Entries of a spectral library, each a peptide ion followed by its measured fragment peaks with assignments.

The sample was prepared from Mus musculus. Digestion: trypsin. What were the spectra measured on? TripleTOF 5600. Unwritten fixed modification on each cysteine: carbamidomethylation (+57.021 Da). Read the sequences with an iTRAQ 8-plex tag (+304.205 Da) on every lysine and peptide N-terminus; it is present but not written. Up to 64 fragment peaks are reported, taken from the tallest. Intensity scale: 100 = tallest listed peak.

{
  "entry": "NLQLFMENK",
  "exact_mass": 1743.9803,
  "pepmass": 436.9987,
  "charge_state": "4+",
  "mzs": [102.056, 103.054, 104.052, 130.085, 132.081, 136.076, 141.091, 141.098, 143.104, 145.100, 145.109, 147.109, 158.098, 159.092, 159.105, 160.087, 162.095, 163.111, 171.059, 183.150, 187.125, 188.074, 188.148, 201.182, 203.117, 203.182, 205.188, 214.160, 215.124, 219.194, 221.195, 244.160, 251.123, 304.223, 305.209, 305.213, 305.222, 322.235, 391.251, 418.292, 419.252, 451.318, 452.241, 487.313, 487.338, 504.339, 505.303, 505.319, 520.278, 532.327, 532.344, 549.356, 549.384, 564.401, 565.360, 580.351, 600.397, 618.407, 632.402, 633.363, 643.374, 660.394, 694.392, 773.469],
  "intensities": [6, 7, 7, 8, 7, 7, 7, 9, 26, 8, 15, 17, 7, 15, 7, 15, 9, 7, 12, 7, 7, 7, 7, 59, 24, 23, 7, 5, 10, 32, 11, 6, 8, 7, 20, 42, 5, 8, 6, 22, 100, 54, 12, 23, 7, 9, 5, 14, 24, 13, 17, 6, 5, 9, 8, 6, 9, 7, 9, 12, 5, 28, 7, 16],
  "assignment": ["E immonium", "", "M immonium", "", "", "", "", "", "", "", "", "", "", "", "", "", "", "", "", "", "", "", "", "", "", "", "", "", "", "", "", "", "", "", "whole tag", "", "", "", "a1", "", "b1", "y1", "", "", "", "a2", "", "", "", "", "b2", "", "", "", "y2", "", "", "", "a3", "", "b3-NH3", "b3", "y3", "b4"]
}
Probability correct: 0.99